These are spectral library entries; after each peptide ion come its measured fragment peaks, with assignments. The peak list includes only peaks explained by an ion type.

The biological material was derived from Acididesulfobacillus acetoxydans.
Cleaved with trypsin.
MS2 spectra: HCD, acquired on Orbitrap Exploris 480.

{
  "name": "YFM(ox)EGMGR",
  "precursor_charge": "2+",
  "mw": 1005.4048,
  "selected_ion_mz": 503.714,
  "moz": [102.056, 112.088, 120.082, 136.076, 158.094, 175.120, 283.145, 311.140, 390.180, 420.206, 422.174, 531.235, 549.246, 632.286, 696.283, 779.357, 843.360],
  "i": [8, 18, 40, 100, 15, 71, 56, 8, 15, 34, 10, 9, 47, 50, 50, 20, 14],
  "assignment": ["immonium E", "immonium R-NH3", "immonium F", "immonium Y", "y1-NH3", "y1", "a2", "b2", "y7-CH4SO 2+", "y4", "y7 2+", "y5-H2O", "y5", "y6-CH4SO", "y6", "y7-CH4SO", "y7"]
}
Posterior probability: 99%

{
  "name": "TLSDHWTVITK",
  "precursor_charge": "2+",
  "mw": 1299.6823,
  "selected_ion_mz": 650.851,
  "moz": [110.072, 129.103, 130.087, 147.114, 187.145, 215.141, 230.152, 248.162, 543.784, 561.361, 600.328, 641.855, 740.335, 747.433, 841.387, 884.490, 922.443, 940.453, 1053.545, 1086.565],
  "i": [13, 100, 13, 38, 59, 29, 10, 39, 29, 9, 13, 12, 11, 10, 12, 9, 18, 24, 17, 23],
  "assignment": ["immonium H", "y1-H2O", "y1-NH3", "y1", "a2", "b2", "y2-H2O", "y2", "y9 2+", "y5", "y10 2+", "p-H2O 2+", "b6", "y6", "b7", "y7", "b8-H2O", "b8", "b9", "y9"]
}
Posterior probability: 99%

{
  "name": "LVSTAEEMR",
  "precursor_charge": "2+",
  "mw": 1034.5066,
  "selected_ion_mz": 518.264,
  "moz": [145.098, 161.094, 173.093, 175.120, 185.166, 189.088, 213.161, 300.194, 306.161, 403.181, 435.204, 564.248, 635.284, 736.334, 805.353, 806.339, 823.366, 922.436],
  "i": [2, 2, 1, 4, 51, 2, 16, 2, 5, 1, 4, 7, 12, 11, 3, 2, 100, 8],
  "assignment": ["TA-CO internal", "ST-CO internal", "TA internal", "y1", "a2", "ST internal", "b2", "b3", "y2", "y7-H2O 2+", "y3", "y4", "y5", "y6", "y7-H2O", "y7-NH3", "y7", "y8"]
}
Posterior probability: 99%